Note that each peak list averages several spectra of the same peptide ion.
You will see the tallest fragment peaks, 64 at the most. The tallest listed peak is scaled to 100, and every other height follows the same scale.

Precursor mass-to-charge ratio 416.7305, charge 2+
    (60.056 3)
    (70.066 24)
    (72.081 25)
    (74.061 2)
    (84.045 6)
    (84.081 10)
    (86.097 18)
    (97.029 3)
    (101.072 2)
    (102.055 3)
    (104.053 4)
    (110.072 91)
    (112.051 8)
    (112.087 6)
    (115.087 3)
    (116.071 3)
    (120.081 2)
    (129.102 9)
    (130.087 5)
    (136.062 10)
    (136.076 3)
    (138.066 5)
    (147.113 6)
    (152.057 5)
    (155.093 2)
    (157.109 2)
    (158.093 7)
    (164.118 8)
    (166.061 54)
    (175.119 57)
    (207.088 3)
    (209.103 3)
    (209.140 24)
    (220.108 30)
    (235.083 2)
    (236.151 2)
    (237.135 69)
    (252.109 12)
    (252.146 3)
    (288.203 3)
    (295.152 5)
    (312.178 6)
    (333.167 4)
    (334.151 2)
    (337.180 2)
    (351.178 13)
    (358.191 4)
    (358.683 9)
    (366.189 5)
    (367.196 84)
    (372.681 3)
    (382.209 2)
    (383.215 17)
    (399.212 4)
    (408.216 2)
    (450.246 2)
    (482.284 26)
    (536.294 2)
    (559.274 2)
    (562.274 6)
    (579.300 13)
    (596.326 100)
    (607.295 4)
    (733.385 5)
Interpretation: VHNVAHR
Certainty: 99%
Chemical formula: C35H57N15O9 | Calculated mass: 831.4464 Da | Intensity explained: 68% | Protein match: Glutamine synthetase (glnA, P0A9C5) | Location: 243-249
Identified fragments: 72.081 is V immonium, 110.072 is H immonium, 112.087 is R-17 immonium, 157.109 is y1-18, 158.093 is y1-17, 175.119 is y1, 209.103 is int(AH), 209.140 is a2, 237.135 is b2, 252.109 is int(HN), 295.152 is y2-17, 312.178 is y2, 333.167 is b3-18, 334.151 is b3-17, 351.178 is b3, 358.683 is y6-17^2, 366.189 is y3-17, 367.196 is y6^2, 383.215 is y3, 408.216 is prec-17^2, 450.246 is b4, 482.284 is y4, 579.300 is y5-17, 596.326 is y5, 733.385 is y6

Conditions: The sample material stems from Escherichia coli. Method used for fragmentation: HCD.